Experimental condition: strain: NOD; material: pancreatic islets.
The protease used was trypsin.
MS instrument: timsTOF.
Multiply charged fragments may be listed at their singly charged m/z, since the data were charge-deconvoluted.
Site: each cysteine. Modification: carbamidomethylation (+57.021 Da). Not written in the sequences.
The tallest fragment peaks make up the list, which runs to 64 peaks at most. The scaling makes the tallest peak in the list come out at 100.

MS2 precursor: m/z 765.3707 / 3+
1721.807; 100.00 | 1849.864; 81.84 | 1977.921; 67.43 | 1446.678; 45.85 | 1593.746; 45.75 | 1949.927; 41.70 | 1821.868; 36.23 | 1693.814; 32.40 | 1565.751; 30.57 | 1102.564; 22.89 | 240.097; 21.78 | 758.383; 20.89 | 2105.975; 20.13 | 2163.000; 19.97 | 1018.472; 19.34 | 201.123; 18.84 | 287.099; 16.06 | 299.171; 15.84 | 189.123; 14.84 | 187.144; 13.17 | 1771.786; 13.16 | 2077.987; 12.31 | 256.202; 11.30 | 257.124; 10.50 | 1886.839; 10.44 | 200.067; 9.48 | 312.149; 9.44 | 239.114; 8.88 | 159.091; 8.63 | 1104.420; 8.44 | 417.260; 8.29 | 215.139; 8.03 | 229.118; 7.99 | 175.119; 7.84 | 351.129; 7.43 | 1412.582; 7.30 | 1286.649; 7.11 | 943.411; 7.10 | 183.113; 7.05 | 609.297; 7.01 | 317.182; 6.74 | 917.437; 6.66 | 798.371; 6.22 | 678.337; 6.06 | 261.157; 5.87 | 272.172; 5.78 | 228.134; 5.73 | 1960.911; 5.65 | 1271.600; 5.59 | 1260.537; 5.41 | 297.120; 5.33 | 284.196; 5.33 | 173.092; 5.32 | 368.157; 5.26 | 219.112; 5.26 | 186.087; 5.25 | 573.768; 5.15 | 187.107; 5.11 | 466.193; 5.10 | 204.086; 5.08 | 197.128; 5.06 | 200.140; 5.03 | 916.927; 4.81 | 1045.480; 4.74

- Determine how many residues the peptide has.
  Length: 19 residues.

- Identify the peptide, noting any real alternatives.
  {"FLRPEDSTRPSCFQQQQGL": 0.99}

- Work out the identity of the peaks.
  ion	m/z
int QG	186.087
y2	189.123
int QQ	257.124
b2	261.157
y3-H2O	299.171
y3	317.182
b3	417.260
b6	758.383
b15-NH3++	916.927
b15-NH3++ isotope	917.437
b9	1102.564
b11	1286.649
b12	1446.678
a13	1565.751
b13	1593.746
a14	1693.814
b14	1721.807
a15	1821.868
b15	1849.864
a16	1949.927
b16-NH3	1960.911
b16	1977.921
a17	2077.987
b17	2105.975
b18	2163.000

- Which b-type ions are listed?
  b2, b3, b6, b9, b11, b12, b13, b14, b15, b16, b17 and b18.

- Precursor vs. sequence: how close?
  The calculated m/z equals 765.3709; accordingly, the error equals -0.3 ppm.